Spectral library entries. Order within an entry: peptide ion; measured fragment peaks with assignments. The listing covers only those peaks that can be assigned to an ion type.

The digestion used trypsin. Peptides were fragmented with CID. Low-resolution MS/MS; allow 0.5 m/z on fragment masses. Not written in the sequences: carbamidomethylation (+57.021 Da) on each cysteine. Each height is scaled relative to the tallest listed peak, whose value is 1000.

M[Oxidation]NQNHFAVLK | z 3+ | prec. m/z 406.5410
535.88 <1000> "y9(2+)" / 430.38 <845> "y4 or b7(2+)" / 414.94 <724> "y7(2+)" / 577.35 <575> "y5" / 260.25 <325> "y2" /
321.33 <303> "b5(2+)" / 147.10 <295> "y1" / 120.12 <190> "Imm-F" / 578.40 <189> "y5 M+1" / 641.28 <146> "b5" /
262.23 <112> "b2"
Confidence in the match: near certain